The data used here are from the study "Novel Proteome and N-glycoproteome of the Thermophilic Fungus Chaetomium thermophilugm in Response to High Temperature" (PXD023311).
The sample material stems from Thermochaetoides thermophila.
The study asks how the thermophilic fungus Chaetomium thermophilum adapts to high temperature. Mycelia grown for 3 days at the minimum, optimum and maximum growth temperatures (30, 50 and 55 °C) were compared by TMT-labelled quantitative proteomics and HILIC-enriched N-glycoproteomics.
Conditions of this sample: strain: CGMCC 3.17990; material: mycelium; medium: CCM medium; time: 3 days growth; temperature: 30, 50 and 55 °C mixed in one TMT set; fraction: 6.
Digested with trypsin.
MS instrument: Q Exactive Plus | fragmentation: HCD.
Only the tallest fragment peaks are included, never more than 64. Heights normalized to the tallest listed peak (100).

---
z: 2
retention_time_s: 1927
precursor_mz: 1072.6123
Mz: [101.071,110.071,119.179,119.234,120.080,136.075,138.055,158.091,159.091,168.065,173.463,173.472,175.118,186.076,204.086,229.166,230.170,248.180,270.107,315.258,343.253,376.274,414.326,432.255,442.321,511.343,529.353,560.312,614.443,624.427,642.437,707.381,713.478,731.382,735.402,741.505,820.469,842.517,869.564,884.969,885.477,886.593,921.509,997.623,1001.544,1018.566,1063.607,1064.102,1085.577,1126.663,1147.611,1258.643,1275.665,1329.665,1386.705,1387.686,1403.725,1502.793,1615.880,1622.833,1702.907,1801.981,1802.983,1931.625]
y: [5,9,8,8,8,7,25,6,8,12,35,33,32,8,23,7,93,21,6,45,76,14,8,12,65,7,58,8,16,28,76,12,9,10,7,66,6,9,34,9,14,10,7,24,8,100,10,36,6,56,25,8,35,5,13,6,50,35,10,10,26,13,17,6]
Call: [TMT6plex]-IVSLVQQEPTLFQGSIR - very high
Modifications: a TMT 6/10/11-plex tag on the N-terminus
Calculated monoisotopic mass: 2143.2204 Da
Mass error: -4.8 ppm
Intensity explained: 78%
Bond coverage: 14 of 16
Peak assignments:
y9 1018.566
tag ion 230.170
b1 343.253
b4 642.437
b5 741.505
b2 442.321
b3 529.353
b8 1126.663
y12 1403.725
a1 315.258
prec-NH3++ 1064.102
y11 1275.665
y13 1502.793
b6 869.564
y1 175.118
b4-H2O 624.427
y15 1702.907
y10 1147.611
b7 997.623
y16 iso1 1802.983
a4 614.443
y16 1801.981
y12-NH3 1386.705
y4 432.255
y6 707.381
y14 1615.880
prec-H2O++ 1063.607
immonium F 120.080
y11-NH3 1258.643
y5 560.312
y9-NH3 1001.544
a2 414.326
y8 921.509
b3-H2O 511.343
y1-NH3 158.091
y7 820.469
immonium Q 101.071